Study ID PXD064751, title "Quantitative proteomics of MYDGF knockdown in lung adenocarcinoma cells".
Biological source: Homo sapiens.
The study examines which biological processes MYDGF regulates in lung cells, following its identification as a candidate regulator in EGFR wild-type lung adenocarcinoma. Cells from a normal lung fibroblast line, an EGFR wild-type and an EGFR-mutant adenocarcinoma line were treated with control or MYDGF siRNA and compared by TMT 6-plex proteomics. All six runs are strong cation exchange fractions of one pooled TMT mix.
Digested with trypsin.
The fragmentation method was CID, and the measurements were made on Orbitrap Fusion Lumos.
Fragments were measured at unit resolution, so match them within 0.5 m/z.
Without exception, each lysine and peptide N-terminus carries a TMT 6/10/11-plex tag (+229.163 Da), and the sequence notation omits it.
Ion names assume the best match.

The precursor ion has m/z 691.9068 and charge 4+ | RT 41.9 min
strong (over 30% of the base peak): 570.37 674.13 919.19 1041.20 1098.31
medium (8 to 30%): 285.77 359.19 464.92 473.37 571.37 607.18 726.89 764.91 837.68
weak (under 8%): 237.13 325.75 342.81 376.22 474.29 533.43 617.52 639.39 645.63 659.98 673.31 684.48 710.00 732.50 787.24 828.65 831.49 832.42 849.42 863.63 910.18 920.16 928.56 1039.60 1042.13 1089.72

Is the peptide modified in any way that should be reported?
No reportable modification.

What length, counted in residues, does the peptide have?
The peptide has 17 residues.

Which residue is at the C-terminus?
K, that is, lysine.

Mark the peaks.
376.22 y1+ +K; 473.37 y2+ +P; 570.37 y3+ +P; 285.77 y3++; 684.48 y4+ +N; 342.81 y4++; 831.49 y5+ +F; 928.56 y6+ +P; 464.92 y6++; 710.00 y10++; 674.13 b7++; 787.24 b9++ +PE; 837.68 b10++ +T; 919.19 b11++ +Y; 1041.20 b13++ +PF; 1098.31 b14++ +N; 359.19 y1-NH3+; 828.65 b10-H2O++; 910.18 b11-H2O++; 474.29 y2+ iso1; 571.37 y3+ iso1

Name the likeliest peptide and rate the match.
YQLEIKIPETYPFNPPK
Confidence: near certain
Other contenders: nothing close

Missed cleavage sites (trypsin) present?
1 altogether: after K6.

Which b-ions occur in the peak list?
b7, b9, b10, b11, b13 and b14.

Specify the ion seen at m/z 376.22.
mz=376.22; ion=y1+; description=the last residue (K), charge 1+